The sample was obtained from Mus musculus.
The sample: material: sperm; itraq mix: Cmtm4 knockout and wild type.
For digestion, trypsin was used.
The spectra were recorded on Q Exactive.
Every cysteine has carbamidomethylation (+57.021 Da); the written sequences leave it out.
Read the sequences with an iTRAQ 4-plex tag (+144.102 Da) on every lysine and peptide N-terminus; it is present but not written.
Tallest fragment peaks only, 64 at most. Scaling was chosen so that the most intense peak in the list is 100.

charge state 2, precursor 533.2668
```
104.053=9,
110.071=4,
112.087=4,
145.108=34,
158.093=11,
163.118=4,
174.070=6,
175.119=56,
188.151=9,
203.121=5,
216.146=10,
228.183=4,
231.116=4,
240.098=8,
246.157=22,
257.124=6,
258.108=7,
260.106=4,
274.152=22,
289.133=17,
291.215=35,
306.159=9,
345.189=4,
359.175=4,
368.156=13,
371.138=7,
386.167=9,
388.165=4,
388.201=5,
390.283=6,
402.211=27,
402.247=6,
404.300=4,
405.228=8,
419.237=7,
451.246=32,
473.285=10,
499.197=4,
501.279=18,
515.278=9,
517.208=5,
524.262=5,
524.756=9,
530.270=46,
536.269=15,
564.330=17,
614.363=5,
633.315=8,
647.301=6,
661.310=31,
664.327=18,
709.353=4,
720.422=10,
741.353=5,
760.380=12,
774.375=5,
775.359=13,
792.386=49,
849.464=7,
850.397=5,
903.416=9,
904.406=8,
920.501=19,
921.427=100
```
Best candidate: EQQMVMR 99%
Formula: C40[13C]3H76N13[15N]O13S2 | Monoisotopic mass: 1064.5229 Da | Mass error: -3.6 ppm | Measured neutral mass: 1064.519 Da | Residues the ladder does not order: none
Fragment ions:
* 104.053 = immonium M
* 112.087 = immonium R-NH3
* 145.108 = tag ion
* 158.093 = y1-NH3
* 175.119 = y1
* 203.121 = int(MV-CO)
* 231.116 = int(MV)
* 246.157 = a1
* 257.124 = int(QQ)
* 260.106 = int(QM)
* 274.152 = b1
* 289.133 = y2-NH3
* 306.159 = y2
* 359.175 = int(QMV)
* 388.165 = int(QQM)
* 388.201 = y3-NH3
* 402.211 = b2
* 405.228 = y3
* 524.262 = precursor-H2O(2+)
* 524.756 = precursor-NH3(2+)
* 530.270 = b3
* 536.269 = y4
* 633.315 = a4
* 647.301 = y5-NH3
* 661.310 = b4
* 664.327 = y5
* 760.380 = b5
* 775.359 = y6-NH3
* 792.386 = y6